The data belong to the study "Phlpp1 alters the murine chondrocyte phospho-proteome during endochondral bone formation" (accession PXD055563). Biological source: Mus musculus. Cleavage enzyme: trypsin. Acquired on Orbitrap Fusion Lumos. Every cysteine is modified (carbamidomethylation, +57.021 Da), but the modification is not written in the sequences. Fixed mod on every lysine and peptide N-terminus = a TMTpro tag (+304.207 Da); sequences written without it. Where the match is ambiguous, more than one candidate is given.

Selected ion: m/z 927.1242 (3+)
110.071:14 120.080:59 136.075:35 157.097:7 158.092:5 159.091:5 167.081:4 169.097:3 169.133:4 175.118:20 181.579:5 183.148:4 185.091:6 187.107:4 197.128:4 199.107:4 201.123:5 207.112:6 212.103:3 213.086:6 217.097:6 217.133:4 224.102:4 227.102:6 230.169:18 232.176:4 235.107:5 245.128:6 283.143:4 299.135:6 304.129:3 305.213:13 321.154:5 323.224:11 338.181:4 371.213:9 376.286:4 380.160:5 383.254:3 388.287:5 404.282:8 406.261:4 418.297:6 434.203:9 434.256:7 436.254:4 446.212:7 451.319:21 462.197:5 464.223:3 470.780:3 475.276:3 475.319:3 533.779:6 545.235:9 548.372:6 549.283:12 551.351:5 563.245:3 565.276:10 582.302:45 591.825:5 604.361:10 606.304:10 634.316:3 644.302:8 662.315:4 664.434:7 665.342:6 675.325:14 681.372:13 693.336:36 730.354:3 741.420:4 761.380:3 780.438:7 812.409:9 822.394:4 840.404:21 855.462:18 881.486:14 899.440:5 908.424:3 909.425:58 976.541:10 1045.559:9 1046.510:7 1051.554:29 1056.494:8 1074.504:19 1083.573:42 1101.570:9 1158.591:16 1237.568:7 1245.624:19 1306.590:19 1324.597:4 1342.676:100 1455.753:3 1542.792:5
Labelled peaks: {"immonium F": 120.08, "immonium Y": 136.08, "internal PS-CO": 157.10, "y1-NH3": 158.09, "internal PS-H2O": 167.08, "internal VP-CO": 169.13, "y1": 175.12, "internal PS": 185.09, "internal VP": 197.13, "internal SL": 201.12, "internal SF-CO": 207.11, "internal SF-H2O": 217.10, "internal PF-CO": 217.13, "internal SF": 235.11, "internal PF": 245.13, "y4-NH3(2+)": 283.14, "internal PSGG": 299.14, "whole tag": 305.21, "y2-NH3": 321.15, "y2": 338.18, "a1": 406.26, "b1": 434.26, "internal PSGGY": 462.20, "internal FSFY": 545.24, "b2": 549.28, "internal PSGGYT": 563.25, "y4-NH3": 565.28, "y4": 582.30, "b3": 606.30, "a4": 665.34, "b4-H2O": 675.33, "y5": 681.37, "b4": 693.34, "y6": 780.44, "a5": 812.41, "b5-H2O": 822.39, "b5": 840.40, "y7": 881.49, "b6-H2O": 909.43, "a7": 1046.51, "b7-H2O": 1056.49, "b7": 1074.50, "y9": 1101.57, "y10": 1158.59, "b8": 1237.57, "y11": 1245.62, "b9-H2O": 1306.59, "b9": 1324.60, "y12": 1342.68, "y13": 1455.75, "y14": 1542.79}
Peptide matches: {"EDGSFSFYSLPSGGYTVVPFYR": 0.99}
PTMs: only the fixed ones
Elemental formula: C125[13C]7H184N26[15N]2O38
Bond coverage: 18 of 21
Taxon: Mus musculus
Order not shown by the fragments: S6-F7, G14-Y15, P19-F20